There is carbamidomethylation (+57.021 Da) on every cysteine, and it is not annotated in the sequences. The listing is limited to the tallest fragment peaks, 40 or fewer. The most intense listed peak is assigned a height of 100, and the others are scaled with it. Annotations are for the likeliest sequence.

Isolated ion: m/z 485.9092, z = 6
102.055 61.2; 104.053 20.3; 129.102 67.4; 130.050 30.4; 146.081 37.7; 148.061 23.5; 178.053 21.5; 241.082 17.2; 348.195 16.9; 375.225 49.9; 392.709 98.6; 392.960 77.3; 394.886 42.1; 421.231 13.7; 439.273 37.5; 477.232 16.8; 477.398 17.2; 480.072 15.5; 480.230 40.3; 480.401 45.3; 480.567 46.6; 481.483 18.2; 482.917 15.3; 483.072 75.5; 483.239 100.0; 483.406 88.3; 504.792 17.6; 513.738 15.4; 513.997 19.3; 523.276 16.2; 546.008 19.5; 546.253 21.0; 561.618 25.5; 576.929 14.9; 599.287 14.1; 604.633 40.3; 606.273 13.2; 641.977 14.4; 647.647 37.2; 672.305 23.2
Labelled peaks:
- y6²⁺, 375.225
- y7²⁺ +K, 439.273
- y8²⁺ +M, 504.792
- y10³⁺ +SS, 394.886
- y13³⁺ +NRD, 523.276
- y14³⁺ +D, 561.618
- y15³⁺ +E, 604.633
- y16³⁺ +E, 647.647
- b7²⁺, 421.231
- b11²⁺, 672.305
- b14³⁺ +NRD, 576.929
- b6-NH3²⁺, 348.195
- precursor-NH3⁶⁺, 483.072
- Imm-E, 102.055
- Imm-M, 104.053
- precursor-NH3⁶⁺ M+1, 483.239
- precursor-NH3⁶⁺ M+2, 483.406
Leading candidate: KRLEGQEEEEDNRDSSMKLSFRAR 90%
From protein: Chromogranin-A (CHGA, P10645); Location: 356-379; Taxon: Homo sapiens; Observed mass: 2909.412 Da; Order not fixed by the main ion series: K1-E7, N12-D14, L19-R24

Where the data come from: Taxonomy: Homo sapiens. Prep note: protease digestion skipped. Mass spectrometer: Orbitrap Exploris 480.